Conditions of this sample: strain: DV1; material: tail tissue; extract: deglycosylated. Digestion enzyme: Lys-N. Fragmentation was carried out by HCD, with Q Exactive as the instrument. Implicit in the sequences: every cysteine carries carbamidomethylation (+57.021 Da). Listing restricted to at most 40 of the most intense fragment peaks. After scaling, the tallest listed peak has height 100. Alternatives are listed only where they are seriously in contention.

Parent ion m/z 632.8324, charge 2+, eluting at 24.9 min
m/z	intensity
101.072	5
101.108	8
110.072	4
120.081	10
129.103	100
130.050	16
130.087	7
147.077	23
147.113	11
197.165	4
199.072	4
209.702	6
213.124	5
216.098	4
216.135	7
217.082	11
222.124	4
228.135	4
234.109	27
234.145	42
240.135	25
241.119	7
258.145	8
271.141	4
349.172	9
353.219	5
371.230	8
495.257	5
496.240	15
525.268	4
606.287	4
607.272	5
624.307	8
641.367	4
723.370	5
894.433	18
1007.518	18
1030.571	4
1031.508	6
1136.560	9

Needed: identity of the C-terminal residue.
K, lysine.

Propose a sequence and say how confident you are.
KEIGNVQFDSK
Chance of being right: 99%
Alternative assignments: -

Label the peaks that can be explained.
mz,ion
101.07,imm Q
101.11,a1
120.08,imm F
129.10,y1-H2O
130.09,y1-NH3
147.11,y1
216.14,y2-H2O
228.14,internal-VQ
234.15,y2
240.14,b2-H2O
241.12,b2-NH3
258.15,b2
271.14,internal-GNV
349.17,y3
353.22,b3-H2O
371.23,b3
495.26,y9-H2O^2
496.24,y4
525.27,b5-NH3
606.29,y5-H2O
607.27,y5-NH3
641.37,b6
723.37,y6
894.43,y8
1007.52,y9
1031.51,b9
1136.56,y10